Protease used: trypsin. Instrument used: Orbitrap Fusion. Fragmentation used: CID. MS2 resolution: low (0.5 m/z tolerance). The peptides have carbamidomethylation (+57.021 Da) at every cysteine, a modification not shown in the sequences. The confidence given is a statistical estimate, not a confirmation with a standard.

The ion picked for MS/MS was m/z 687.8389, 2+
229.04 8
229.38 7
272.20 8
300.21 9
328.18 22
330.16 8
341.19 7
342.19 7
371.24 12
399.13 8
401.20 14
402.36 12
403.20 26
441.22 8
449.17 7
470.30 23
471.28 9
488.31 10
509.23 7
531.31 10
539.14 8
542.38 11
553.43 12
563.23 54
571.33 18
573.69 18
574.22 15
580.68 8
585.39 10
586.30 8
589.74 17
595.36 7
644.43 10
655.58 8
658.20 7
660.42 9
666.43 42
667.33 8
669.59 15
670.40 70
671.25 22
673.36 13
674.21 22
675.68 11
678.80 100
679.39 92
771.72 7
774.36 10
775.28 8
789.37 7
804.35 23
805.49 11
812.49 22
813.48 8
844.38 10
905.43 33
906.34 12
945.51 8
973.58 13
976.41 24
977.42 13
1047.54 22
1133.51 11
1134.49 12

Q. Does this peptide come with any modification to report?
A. The answer is no.

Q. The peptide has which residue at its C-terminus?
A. R = arginine.

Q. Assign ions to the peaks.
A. b(2) at 229.04; y(2)-NH3 at 272.20; a(3) at 300.21; b(3) at 328.18; a(4) at 371.24; b(4) at 399.13; y(4) at 403.20; b(5) at 470.30; b(5) iso1 at 471.28; y(5) at 563.23; b(6) at 571.33; b(7)-H2O at 666.43; b(7)-H2O iso1 at 667.33; p-H2O(2+) at 678.80; y(7) at 804.35; y(7) iso1 at 805.49; b(8) at 812.49; b(8) iso1 at 813.48; y(8) at 905.43; y(8) iso1 at 906.34; y(9) at 976.41; y(9) iso1 at 977.42; y(10) at 1047.54

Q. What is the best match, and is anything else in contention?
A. VEVAATLQCGGNR
Posterior probability: 0.99

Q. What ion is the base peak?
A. The ion p-H2O(2+) gives the peak at m/z 678.80; it corresponds to the whole peptide after loss of water.

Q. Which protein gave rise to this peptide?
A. Sulfite oxidase (AB1Y20_000281, A0AB34K7F5), residues 269 to 281.

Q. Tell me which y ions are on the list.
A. y4, y5, y7, y8, y9 and y10.

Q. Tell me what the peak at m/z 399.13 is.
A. m/z 399.13 represents b(4), namely the first 4 residues (VEVA), charge 1+.